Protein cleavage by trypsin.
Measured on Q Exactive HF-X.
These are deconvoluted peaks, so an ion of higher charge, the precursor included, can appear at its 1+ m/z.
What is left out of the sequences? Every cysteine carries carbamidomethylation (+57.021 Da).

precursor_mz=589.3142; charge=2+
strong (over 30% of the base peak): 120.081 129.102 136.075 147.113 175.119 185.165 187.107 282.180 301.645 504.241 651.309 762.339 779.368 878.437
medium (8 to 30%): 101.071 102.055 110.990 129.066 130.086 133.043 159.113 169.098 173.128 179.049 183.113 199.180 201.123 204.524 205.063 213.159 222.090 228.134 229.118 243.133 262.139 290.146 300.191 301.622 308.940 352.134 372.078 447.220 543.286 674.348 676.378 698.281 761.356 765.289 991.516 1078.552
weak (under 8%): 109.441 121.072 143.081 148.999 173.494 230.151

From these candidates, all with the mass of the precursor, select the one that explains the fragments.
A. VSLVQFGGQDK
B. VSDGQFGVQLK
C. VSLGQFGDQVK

VSLVQFGGQDK (A). Matching the b and y ions to the spectrum gives 11 for A, 4 for B and 6 for C.

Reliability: almost certain
Ion assignments: immonium Q 101.071 | immonium F 120.081 | y1-H2O+ 129.102 | y1-NH3+ 130.086 | y1+ 147.113 | a2+ 159.113 | b2-H2O+ 169.098 | int SL-CO 173.128 | int SL-H2O 183.113 | int LV-CO 185.165 | b2+ 187.107 | int SL 201.123 | int LV 213.159 | int VQ 228.134 | y2+ 262.139 | b3-H2O+ 282.180 | b3+ 300.191 | y4+ 447.220 | y5+ 504.241 | y6+ 651.309 | y7-H2O+ 761.356 | y7-NH3+ 762.339 | y7+ 779.368 | y8+ 878.437 | y9+ 991.516 | y10+ 1078.552